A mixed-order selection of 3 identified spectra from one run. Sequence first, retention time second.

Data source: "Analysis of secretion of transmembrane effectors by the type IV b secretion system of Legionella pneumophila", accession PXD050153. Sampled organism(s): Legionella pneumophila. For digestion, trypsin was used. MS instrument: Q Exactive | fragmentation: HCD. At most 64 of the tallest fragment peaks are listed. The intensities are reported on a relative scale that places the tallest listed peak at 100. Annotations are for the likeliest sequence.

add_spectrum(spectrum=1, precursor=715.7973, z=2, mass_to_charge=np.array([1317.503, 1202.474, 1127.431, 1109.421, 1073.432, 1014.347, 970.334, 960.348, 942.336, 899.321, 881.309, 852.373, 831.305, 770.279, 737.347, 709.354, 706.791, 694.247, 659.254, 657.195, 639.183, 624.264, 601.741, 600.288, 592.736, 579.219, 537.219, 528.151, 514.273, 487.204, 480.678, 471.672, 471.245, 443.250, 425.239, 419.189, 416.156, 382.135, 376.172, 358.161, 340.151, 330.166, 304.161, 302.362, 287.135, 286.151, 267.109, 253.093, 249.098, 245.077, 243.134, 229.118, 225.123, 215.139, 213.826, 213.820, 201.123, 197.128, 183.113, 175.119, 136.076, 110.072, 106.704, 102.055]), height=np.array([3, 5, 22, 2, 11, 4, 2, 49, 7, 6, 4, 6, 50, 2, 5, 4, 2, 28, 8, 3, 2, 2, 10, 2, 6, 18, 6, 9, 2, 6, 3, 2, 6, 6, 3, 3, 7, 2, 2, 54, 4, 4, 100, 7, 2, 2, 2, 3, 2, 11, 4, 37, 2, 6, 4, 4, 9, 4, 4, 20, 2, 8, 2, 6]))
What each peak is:
  175.119 y1
  304.161 y2
  419.189 y3
  579.219 y4
  694.247 y5
  831.305 y6
  416.156 y6^2+
  960.348 y7
  480.678 y7^2+
  1073.432 y8
  537.219 y8^2+
  1202.474 y9
  601.741 y9^2+
  1317.503 y10
  659.254 y10^2+
  229.118 b2
  358.161 b3
  471.245 b4
  600.288 b5
  737.347 b6
  852.373 b7
  1127.431 b9
  286.151 y2-H2O
  287.135 y2-NH3
  942.336 y7-H2O
  471.672 y7-H2O^2+
  592.736 y9-H2O^2+
  340.151 b3-H2O
  1109.421 b9-H2O
  201.123 a2
  330.166 a3
  443.250 a4
  709.354 a6
  706.791 parent-H2O^2+
  215.139 internal EI-CO
  225.123 internal EI-H2O
  243.134 internal EI
  245.077 internal DE
  249.098 internal EH-H2O
  253.093 internal HD
  267.109 internal EH
  382.135 internal EHD
  487.204 internal DEIE
  528.151 internal HDC[Carbamidomethyl]D
  102.055 E immonium
  110.072 H immonium
Peptide call: LDEIEHDC[Carbamidomethyl]DER - very strong
RT: 11.4 min

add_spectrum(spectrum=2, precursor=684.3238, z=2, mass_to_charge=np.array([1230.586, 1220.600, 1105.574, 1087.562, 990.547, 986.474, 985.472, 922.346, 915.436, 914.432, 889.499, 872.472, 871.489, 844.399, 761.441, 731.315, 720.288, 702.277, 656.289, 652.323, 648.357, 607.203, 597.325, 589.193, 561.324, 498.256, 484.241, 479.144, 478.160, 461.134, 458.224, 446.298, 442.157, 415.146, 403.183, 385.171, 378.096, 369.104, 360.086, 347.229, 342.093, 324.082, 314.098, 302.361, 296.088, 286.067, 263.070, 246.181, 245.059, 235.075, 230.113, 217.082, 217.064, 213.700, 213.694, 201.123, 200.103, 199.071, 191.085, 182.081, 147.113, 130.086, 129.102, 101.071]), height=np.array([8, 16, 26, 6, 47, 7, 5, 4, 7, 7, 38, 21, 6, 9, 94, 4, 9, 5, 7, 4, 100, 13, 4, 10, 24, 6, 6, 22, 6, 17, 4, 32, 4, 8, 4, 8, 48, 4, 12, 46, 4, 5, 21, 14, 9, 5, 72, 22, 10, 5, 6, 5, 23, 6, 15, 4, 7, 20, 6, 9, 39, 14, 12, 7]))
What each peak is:
  147.113 y1
  246.181 y2
  347.229 y3
  446.298 y4
  561.324 y5
  648.357 y6
  761.441 y7
  889.499 y8
  990.547 y9
  1105.574 y10
  1220.600 y11
  263.070 b2
  378.096 b3
  479.144 b4
  607.203 b5
  720.288 b6
  922.346 b8
  129.102 y1-H2O
  130.086 y1-NH3
  871.489 y8-H2O
  872.472 y8-NH3
  1087.562 y10-H2O
  199.071 b2-CH4SO
  245.059 b2-H2O
  314.098 b3-CH4SO
  360.086 b3-H2O
  415.146 b4-CH4SO
  461.134 b4-H2O
  589.193 b5-H2O
  656.289 b6-CH4SO
  702.277 b6-H2O
  235.075 a2
  652.323 parent-CH4SO^2+
  201.123 internal LS
  217.082 internal DT
  230.113 internal TQ
  403.183 internal SDVT
  458.224 internal DTQL
  101.071 Q immonium
Peptide call: M[Oxidation]DDTQLSDVTVK - very strong
RT: 19.7 min

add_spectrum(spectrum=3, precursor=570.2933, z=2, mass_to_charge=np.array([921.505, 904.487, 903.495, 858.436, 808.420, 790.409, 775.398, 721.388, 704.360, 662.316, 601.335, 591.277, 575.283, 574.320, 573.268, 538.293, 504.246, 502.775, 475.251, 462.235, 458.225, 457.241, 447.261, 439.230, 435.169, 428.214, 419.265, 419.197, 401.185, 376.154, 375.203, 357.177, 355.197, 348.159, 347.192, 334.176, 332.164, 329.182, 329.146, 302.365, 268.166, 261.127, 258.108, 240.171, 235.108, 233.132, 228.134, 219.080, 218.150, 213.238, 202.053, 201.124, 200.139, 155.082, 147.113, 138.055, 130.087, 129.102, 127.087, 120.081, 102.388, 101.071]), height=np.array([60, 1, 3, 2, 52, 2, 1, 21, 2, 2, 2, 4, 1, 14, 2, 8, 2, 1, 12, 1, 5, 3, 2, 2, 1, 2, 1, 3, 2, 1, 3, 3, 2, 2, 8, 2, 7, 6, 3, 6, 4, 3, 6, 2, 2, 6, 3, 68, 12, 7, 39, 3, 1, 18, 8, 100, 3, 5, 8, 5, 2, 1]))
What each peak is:
  147.113 y1
  218.150 y2
  347.192 y3
  475.251 y4
  574.320 y5
  721.388 y6
  808.420 y7
  921.505 y8
  219.080 b2
  332.164 b3
  419.197 b4
  129.102 y1-H2O
  130.087 y1-NH3
  200.139 y2-H2O
  201.124 y2-NH3
  329.182 y3-H2O
  457.241 y4-H2O
  458.225 y4-NH3
  704.360 y6-NH3
  790.409 y7-H2O
  903.495 y8-H2O
  155.082 b2-CH4SO
  268.166 b3-CH4SO
  355.197 b4-CH4SO
  401.185 b4-H2O
  601.335 b6-CH4SO
  858.436 b8-CH4SO
  538.293 parent-CH4SO^2+
  228.134 internal VQ
  233.132 internal M[Oxidation]L-CO
  235.108 internal SF
  258.108 internal QE
  261.127 internal M[Oxidation]L
  329.146 internal QEA
  334.176 internal SFV
  348.159 internal M[Oxidation]LS
  357.177 internal VQE
  375.203 internal FVQ
  428.214 internal VQEA
  447.261 internal LSFV
  462.235 internal SFVQ
  504.246 internal FVQE
  101.071 Q immonium
  120.081 F immonium
Peptide call: AM[Oxidation]LSFVQEAK - very strong
RT: 24.0 min